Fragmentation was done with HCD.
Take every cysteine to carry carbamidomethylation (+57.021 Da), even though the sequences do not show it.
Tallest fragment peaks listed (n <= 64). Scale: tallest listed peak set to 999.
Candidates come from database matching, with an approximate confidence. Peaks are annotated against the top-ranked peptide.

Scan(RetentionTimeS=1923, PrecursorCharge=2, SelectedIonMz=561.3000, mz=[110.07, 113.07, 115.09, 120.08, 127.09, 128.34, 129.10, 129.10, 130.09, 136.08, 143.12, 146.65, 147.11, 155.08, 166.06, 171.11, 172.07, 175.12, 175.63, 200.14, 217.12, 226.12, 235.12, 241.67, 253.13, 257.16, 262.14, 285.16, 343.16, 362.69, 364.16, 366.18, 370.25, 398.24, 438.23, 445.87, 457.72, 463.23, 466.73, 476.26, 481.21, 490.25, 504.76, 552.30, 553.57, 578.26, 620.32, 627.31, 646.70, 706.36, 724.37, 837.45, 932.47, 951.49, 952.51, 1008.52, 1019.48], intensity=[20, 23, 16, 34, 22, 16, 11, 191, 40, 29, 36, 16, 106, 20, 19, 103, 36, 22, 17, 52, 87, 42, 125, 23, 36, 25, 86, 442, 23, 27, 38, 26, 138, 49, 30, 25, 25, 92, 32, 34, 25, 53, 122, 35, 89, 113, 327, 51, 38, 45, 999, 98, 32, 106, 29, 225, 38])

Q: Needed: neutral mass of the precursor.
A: Result 1120.585 Da; calc: (m/z − 1.00728) × 2.

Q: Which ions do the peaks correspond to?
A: 147.11 = y1; 262.14 = y2; 490.25 = y4; 627.31 = y5; 724.37 = y6; 362.69 = y6++; 837.45 = y7; 951.49 = y8; 476.26 = y8++; 1008.52 = y9; 504.76 = y9++; 171.11 = b2; 285.16 = b3; 398.24 = b4; 129.10 = y1-H2O; 130.09 = y1-NH3; 706.36 = y6-H2O; 143.12 = a2; 257.16 = a3; 370.25 = a4; 552.30 = p-H2O++; 172.07 = internal GN; 235.12 = internal PH; 364.16 = internal PHE; 366.18 = internal HEV; 463.23 = internal PHEV; 578.26 = internal PHEVD; 110.07 = imm(H)

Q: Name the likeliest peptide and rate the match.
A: {"IGNLPHEVDK": 0.90}

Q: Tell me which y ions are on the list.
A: y1, y2, y4, y5, y6, y7, y8 and y9.

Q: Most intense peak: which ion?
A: What appears at m/z 724.37 is y6, namely the last 6 residues (PHEVDK), charge 1+.